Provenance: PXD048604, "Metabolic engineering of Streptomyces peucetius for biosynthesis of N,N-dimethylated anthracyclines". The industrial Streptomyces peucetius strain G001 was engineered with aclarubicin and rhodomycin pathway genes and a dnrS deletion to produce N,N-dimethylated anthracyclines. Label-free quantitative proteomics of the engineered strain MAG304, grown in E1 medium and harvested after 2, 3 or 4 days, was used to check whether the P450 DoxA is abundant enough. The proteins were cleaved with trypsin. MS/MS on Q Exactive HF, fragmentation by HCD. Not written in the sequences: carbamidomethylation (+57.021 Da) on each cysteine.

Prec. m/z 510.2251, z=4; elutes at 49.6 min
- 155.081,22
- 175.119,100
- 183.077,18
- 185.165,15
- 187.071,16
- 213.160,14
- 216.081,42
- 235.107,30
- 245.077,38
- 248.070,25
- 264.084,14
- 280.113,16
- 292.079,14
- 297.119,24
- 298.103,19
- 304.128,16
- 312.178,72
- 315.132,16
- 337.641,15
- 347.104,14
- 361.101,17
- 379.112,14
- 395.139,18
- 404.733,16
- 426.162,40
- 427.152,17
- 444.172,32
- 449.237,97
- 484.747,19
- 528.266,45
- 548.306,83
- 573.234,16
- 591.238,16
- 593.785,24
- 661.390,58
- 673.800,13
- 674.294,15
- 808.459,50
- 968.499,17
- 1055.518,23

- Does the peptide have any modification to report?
  Modifications to report: none.

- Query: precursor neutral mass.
  2036.871 Da [(m/z − 1.00728) × 4].

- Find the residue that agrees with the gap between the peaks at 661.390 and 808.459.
  It works out to 147.069, which fits phenylalanine (F) (residue mass 147.068).

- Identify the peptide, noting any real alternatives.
  1) QADEFTCMSCFLVHHR	secure, 99%

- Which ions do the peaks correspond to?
  y1 175.119, y3 449.237, y4 548.306, y2 312.178, y5 661.390, y6 808.459, y8^2 528.266, b4-H2O 426.162, internal-DE 245.077, b4 444.172, internal-SC 248.070, b3-H2O 297.119, y9^2 593.785, y8 1055.518, b3-NH3 298.103, y7^2 484.747, b2-NH3 183.077, internal-SCF 395.139, internal-CMS-H2O 361.101, b3 315.132, b5-H2O 573.234, y6^2 404.733, b5 591.238, internal-AD 187.071, internal-LV-CO 185.165, internal-CM 292.079, internal-CMS 379.112, internal-LV 213.160, internal-CM-CO 264.084, y10^2 673.800

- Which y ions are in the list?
  y1, y2, y3, y4, y5, y6, y7, y8, y9 and y10.

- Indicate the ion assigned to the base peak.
  You are looking at y1 at m/z 175.119, which corresponds to the last residue (R), charge 1+.